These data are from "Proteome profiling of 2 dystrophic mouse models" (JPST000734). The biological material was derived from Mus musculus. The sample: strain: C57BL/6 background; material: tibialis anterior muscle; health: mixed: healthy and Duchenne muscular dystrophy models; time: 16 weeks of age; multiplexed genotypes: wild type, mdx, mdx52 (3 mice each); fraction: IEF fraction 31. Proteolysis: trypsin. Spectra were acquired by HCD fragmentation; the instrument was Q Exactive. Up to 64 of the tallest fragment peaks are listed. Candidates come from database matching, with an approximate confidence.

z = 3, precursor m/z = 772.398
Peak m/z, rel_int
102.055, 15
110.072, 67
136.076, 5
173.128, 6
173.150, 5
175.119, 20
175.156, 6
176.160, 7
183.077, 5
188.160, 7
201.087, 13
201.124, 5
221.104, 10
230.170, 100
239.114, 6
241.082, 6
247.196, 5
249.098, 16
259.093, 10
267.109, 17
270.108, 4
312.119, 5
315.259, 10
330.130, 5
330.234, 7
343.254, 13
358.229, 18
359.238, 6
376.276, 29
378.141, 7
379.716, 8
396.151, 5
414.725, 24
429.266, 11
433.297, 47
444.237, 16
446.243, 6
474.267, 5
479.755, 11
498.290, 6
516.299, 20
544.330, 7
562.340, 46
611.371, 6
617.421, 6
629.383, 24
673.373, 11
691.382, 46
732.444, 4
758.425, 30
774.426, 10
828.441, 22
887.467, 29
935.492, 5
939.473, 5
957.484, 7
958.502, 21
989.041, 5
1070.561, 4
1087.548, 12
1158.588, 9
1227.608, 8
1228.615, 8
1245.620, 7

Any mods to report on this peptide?
Yes, the peptide carries a TMT 6/10/11-plex tag on the N-terminus and a TMT 6/10/11-plex tag on K17.

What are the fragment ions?
- y1, 376.276
- y2, 433.297
- y3, 562.340
- y4, 691.382
- y5, 828.441
- y5^2, 414.725
- y6, 957.484
- y7, 1070.561
- b1, 358.229
- b2, 429.266
- b3, 516.299
- b4, 629.383
- b5, 758.425
- b6, 887.467
- b7, 958.502
- b8, 1087.548
- b9, 1158.588
- b10, 1245.620
- y3-18, 544.330
- y4-18, 673.373
- y6-18, 939.473
- b3-18, 498.290
- b4-18, 611.371
- b10-18, 1227.608
- a1, 330.234
- int SL-28, 173.128
- int EA-18, 183.077
- int EA, 201.087
- int SL, 201.124
- int EH-28, 239.114
- int EE-18, 241.082
- int EH-18, 249.098
- int EE, 259.093
- int EH, 267.109
- int EEA-18, 312.119
- int EEA, 330.130
- int EHE-18, 378.141
- int EHE, 396.151
- imm. E, 102.055
- imm. H, 110.072
- tag ion, 230.170
- b10-18 M+1, 1228.615

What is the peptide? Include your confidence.
(tmt)-QASLEEAEASLEHEEGK(tmt)
Assignment confidence: confident

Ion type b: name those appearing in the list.
b1, b2, b3, b4, b5, b6, b7, b8, b9 and b10.